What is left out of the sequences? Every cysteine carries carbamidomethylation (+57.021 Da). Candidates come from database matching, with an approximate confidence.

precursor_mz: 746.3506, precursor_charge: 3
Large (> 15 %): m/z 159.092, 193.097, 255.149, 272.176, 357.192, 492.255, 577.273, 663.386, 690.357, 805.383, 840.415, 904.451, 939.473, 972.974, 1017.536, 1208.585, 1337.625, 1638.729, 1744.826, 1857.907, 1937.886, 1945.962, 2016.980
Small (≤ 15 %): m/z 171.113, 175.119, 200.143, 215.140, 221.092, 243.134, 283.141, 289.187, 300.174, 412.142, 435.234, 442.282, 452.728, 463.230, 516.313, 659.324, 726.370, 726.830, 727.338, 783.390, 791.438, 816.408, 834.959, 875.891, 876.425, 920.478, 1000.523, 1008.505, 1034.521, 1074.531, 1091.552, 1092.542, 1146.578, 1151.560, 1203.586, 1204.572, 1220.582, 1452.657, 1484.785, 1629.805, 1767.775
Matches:
#1 WLGIEWDEGPDVGGPHGPYR	firm, 99%
Modifications: none | Error: -1.7 ppm | From protein: Glutamate--tRNA ligase (gltX, Q9XCL6) | Precursor neutral mass: 2236.030 Da | Order taken from the database: W1-L2, P10-D11, P15-H16, P18-Y19
Explained peaks: a2 272.176, y8 840.415, y18 1937.886, y12 1208.585, y15 1638.729, y9 939.473, imm W 159.092, b3 357.192, y4 492.255, y13 1337.625, y16 1767.775, b2 300.174, y11 1151.560, y14^2 M+1 727.338, y7 783.390, y14^2 726.830, y14 1452.657, y6 726.370, y1 175.119, y3 435.234, y16-NH3^2 875.891

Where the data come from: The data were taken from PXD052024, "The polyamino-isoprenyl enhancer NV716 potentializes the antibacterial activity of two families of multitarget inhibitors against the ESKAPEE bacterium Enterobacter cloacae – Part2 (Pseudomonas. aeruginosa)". This sample is of Pseudomonas aeruginosa BWHPSA046 origin. Experimental condition: strain: PAO1; material: total cell lysate; extract: streptavidin enrichment of desthiobiotin-clicked proteins. The enzyme used for digestion was trypsin. Instrument = Q Exactive Plus. Peaks come from MaxQuant's processed lists, in which most multiply charged fragments are given as 1+.